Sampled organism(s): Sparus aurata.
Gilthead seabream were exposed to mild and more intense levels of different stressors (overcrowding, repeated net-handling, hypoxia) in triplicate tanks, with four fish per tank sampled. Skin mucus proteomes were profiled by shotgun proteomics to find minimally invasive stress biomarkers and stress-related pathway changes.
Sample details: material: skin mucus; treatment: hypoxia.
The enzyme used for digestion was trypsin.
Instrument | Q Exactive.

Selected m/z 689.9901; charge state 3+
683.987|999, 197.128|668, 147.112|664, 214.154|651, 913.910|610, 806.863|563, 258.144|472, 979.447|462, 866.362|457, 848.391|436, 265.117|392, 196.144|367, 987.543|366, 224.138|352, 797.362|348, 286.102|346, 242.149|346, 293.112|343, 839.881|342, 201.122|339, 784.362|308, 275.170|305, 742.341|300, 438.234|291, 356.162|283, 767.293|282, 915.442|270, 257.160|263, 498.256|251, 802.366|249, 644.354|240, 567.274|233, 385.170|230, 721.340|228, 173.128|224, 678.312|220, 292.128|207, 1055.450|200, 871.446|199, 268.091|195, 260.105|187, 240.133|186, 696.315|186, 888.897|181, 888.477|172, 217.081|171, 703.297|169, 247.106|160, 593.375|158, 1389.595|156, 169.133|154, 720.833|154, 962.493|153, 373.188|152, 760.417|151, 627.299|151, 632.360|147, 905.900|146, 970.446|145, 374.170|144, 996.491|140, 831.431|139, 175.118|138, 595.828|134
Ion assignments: 683.987 is precursor-H2O 3+, 147.112 is y1, 214.154 is a2, 913.910 is y14 2+, 806.863 is b13-H2O 2+, 258.144 is y2-NH3, 848.391 is y13 2+, 265.117 is internal EY-CO, 224.138 is b2-H2O, 797.362 is y6, 242.149 is b2, 293.112 is internal EY, 839.881 is y13-NH3 2+, 784.362 is y12 2+, 275.170 is y2, 742.341 is b12-H2O 2+, 438.234 is y3, 356.162 is b3-NH3, 257.160 is y2-H2O, 498.256 is b8-H2O 2+, 567.274 is y4, 678.312 is y5-H2O, 292.128 is internal YQ, 1055.450 is y8, 260.105 is internal MQ, 696.315 is y5, 373.188 is b3, 627.299 is b10-H2O 2+, 970.446 is y15 2+, 996.491 is b8-NH3
Call: QLMQQRLDEETEEYQK [0.99]
PTMs: none | Formula: C86H138N24O33S | Calculated mass: 2066.9579 Da | Error: -4.5 ppm | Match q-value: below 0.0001 | Protein: Plectin b (LOC115567390, A0A671WSJ2) | Location: 2396-2411 | Protein's organism: Sparus aurata | Residues whose order the peaks leave open: Q5-D8